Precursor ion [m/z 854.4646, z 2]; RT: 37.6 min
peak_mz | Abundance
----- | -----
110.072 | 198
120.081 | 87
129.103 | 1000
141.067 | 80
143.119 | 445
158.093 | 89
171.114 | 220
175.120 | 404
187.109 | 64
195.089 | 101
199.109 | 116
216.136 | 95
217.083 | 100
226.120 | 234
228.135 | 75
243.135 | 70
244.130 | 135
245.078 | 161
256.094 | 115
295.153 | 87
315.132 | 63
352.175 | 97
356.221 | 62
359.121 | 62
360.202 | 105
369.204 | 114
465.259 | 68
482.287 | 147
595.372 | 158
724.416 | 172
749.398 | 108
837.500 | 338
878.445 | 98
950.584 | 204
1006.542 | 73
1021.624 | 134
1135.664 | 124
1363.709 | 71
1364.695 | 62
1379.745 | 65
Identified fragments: y1+ +R = 175.120, y3+ +GH = 369.204, y4+ +L = 482.287, y5+ +I = 595.372, y6+ +E = 724.416, y7+ +I = 837.500, y8+ +I = 950.584, y9+ +A = 1021.624, y10+ +N = 1135.664, y12+ +DE = 1379.745, b2+ +GI = 171.114, b3+ +G = 228.135, y1-NH3+ = 158.093, y2-NH3+ = 295.153, y3-NH3+ = 352.175, y4-NH3+ = 465.259, a2+ = 143.119, int GH = 195.089, int TD = 217.083, int IE = 243.135, int DE = 245.078, int ENA = 315.132, int IIE = 356.221, int DEN = 359.121, immonium H = 110.072
Likeliest peptide: GIGTDENAIIEILGHR - 0.99
Modifications: none
Formula: C73H122N22O25
Calculated monoisotopic mass: 1706.8951 Da
Cleavages seen: 12 of 15
Measured neutral mass: 1706.915 Da
Order not shown by the fragments: G1-I2, D5-E6, G14-H15

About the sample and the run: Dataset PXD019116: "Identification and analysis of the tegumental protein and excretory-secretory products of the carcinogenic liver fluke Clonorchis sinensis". Organisms in this study: Rattus norvegicus and Clonorchis sinensis. Sample details: time: adult stage. Proteins were cut into peptides with trypsin. Note that the instrument was LTQ Orbitrap Elite.